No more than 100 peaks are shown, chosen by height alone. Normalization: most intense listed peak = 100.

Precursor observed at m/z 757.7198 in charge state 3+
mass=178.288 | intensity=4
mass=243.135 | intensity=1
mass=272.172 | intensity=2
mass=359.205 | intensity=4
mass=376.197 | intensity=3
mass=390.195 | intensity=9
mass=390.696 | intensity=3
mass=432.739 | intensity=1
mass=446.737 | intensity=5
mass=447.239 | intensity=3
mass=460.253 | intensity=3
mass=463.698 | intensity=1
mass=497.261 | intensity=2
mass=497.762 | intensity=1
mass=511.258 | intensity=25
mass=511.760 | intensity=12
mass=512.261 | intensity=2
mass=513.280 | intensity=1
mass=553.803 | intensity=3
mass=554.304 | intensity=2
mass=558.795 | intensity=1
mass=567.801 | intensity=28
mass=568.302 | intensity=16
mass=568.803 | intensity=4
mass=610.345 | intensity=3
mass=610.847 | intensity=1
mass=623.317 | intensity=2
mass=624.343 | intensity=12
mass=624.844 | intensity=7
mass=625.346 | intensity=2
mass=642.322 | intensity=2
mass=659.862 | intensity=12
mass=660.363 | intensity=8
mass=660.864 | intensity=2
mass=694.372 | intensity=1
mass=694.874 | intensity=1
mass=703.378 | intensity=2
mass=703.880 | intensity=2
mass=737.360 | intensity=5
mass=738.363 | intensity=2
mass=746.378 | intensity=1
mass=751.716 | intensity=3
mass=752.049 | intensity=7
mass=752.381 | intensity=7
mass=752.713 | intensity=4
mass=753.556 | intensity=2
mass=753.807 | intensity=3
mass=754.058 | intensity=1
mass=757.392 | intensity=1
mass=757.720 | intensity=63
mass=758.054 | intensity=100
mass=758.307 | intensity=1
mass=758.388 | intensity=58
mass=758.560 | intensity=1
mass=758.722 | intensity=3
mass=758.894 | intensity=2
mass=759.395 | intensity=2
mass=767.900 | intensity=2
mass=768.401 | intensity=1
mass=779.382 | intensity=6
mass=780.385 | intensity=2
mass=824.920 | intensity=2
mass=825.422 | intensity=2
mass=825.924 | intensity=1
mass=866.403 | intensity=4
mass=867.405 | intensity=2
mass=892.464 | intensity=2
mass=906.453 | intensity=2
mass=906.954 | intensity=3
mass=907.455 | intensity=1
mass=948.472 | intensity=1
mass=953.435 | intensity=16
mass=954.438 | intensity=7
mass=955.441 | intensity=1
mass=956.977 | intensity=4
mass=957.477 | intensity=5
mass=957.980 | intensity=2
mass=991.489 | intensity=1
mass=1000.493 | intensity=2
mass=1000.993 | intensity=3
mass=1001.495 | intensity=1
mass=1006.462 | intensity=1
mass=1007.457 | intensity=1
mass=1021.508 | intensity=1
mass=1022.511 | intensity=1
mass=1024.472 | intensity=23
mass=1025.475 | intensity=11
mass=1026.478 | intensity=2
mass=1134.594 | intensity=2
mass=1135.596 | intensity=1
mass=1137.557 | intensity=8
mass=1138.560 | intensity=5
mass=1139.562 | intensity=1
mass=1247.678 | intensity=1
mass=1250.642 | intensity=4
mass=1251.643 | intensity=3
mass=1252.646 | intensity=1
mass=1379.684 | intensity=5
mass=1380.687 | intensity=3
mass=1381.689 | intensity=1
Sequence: VRQEEHIELIASENYTSPR
Certainty: 0.99
Molecular formula: C97H155N29O34
Theoretical neutral mass: 2270.1291 Da
Matched intensity: 94%
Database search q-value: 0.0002
From protein: Serine hydroxymethyltransferase (glyA, Q8XA55)
Protein's organism: Escherichia coli
Order not fixed by the main ion series: V1-E4, P18-R19
Fragment assignments: 243.14 [int. IE]; 272.17 [y2]; 359.21 [y3]; 390.20 [b6^2]; 390.70 [b6^2 M+1]; 446.74 [b7^2]; 447.24 [b7^2 M+1]; 460.25 [y4]; 511.26 [b8^2]; 511.76 [b8^2 M+1]; 512.26 [b8^2 M+2]; 513.28 [b4]; 558.80 [b9-H2O^2]; 567.80 [b9^2]; 568.30 [b9^2 M+1]; 568.80 [b9^2 M+2]; 623.32 [y5]; 624.34 [b10^2]; 624.84 [b10^2 M+1]; 625.35 [b10^2 M+2]; 642.32 [b5]; 659.86 [b11^2]; 660.36 [b11^2 M+1]; 660.86 [b11^2 M+2]; 694.37 [b12-H2O^2]; 694.87 [b12-H2O^2 M+1]; 703.38 [b12^2]; 703.88 [b12^2 M+1]; 737.36 [y6]; 738.36 [y6 M+1]; 751.72 [prec-H2O^3]; 752.05 [prec-NH3^3]; 752.38 [prec-NH3^3 M+1]; 752.71 [prec-NH3^3 M+2]; 757.72 [prec^3]; 758.05 [prec^3 M+1]; 758.39 [prec^3 M+2]; 758.72 [prec^3 M+3]; 767.90 [b13^2]; 768.40 [b13^2 M+1]; 779.38 [b6]; 780.39 [b6 M+1]; 824.92 [b14^2]; 825.42 [b14^2 M+1]; 825.92 [b14^2 M+2]; 866.40 [y7]; 867.41 [y7 M+1]; 892.46 [b7]; 906.45 [b15^2]; 906.95 [b15^2 M+1]; 907.46 [b15^2 M+2]; 948.47 [b16-NH3^2]; 953.44 [y8]; 954.44 [y8 M+1]; 955.44 [y8 M+2]; 956.98 [b16^2]; 957.48 [b16^2 M+1]; 957.98 [b16^2 M+2]; 991.49 [b17-H2O^2]; 1000.49 [b17^2]; 1000.99 [b17^2 M+1]; 1001.50 [b17^2 M+2]; 1006.46 [y9-H2O]; 1007.46 [y9-H2O M+1]; 1021.51 [b8]; 1022.51 [b8 M+1]; 1024.47 [y9]; 1025.48 [y9 M+1]; 1026.48 [y9 M+2]; 1134.59 [b9]; 1135.60 [b9 M+1]; 1137.56 [y10]; 1138.56 [y10 M+1]; 1139.56 [y10 M+2]; 1247.68 [b10]; 1250.64 [y11]; 1251.64 [y11 M+1]; 1252.65 [y11 M+2]; 1379.68 [y12]; 1380.69 [y12 M+1]; 1381.69 [y12 M+2]

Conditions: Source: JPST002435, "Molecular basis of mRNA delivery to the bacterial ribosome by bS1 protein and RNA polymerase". The specimen is from Escherichia coli. Digest: trypsin. Setup: Orbitrap Fusion Lumos, HCD.